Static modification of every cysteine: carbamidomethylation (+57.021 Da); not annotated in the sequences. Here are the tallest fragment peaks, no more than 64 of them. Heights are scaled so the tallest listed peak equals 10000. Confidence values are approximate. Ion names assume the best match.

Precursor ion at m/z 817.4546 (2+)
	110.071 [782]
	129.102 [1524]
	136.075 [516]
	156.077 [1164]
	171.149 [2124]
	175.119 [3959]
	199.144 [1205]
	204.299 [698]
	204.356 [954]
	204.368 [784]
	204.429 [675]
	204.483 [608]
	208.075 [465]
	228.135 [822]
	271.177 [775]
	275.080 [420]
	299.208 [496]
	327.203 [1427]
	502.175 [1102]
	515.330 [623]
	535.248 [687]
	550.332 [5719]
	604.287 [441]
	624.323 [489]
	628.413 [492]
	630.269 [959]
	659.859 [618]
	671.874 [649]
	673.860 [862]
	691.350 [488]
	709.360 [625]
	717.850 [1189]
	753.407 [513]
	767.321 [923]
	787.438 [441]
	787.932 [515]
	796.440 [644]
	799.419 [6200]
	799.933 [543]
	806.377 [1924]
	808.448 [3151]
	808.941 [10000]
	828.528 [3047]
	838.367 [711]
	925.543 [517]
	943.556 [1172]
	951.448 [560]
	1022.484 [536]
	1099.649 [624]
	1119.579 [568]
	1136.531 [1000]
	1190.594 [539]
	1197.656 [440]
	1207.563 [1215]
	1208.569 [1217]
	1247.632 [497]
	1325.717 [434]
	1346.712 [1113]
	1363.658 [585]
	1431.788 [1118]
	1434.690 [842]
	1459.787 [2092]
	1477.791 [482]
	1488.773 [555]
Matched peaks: 175.119 = y1 +R | 515.330 = y5 | 628.413 = y6 +I | 828.528 = y8 +SL | 943.556 = y9 +D | 1099.649 = y10 +R | 550.332 = y10++ | 671.874 = y12++ +QD | 753.407 = y13++ +Y | 535.248 = b4 | 691.350 = b5 +R | 806.377 = b6 +D | 1119.579 = b9 +SLI | 1247.632 = b11 +AG | 624.323 = b11++ | 1346.712 = b12 +V | 673.860 = b12++ | 1459.787 = b13 +I | 271.177 = y2-NH3 | 925.543 = y9-H2O | 1197.656 = y11-NH3 | 1325.717 = y12-NH3 | 1488.773 = y13-NH3 | 1431.788 = a13 | 808.448 = prec-H2O++ | 808.941 = prec-NH3++ | 228.135 = int(AGV) | 136.075 = immonium Y
Best match: KYQDRDSLIAGVIR
Match probability: 99%
Mods: none
Elemental formula: C71H120N22O22
Calculated monoisotopic mass: 1632.8948 Da
Intensity explained: 55%
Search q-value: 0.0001
Protein match: TBC1 domain family member 17 (TBC1D17, Q9HA65)
Protein positions: 23-36
Observed mass: 1632.895 Da

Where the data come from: The sample was prepared from Homo sapiens. Sample conditions: material: right atrium biopsy; clinical group: mitral valve regurgitation; fraction: 8. Peptides were produced with trypsin as the protease. Setup: Q Exactive, HCD.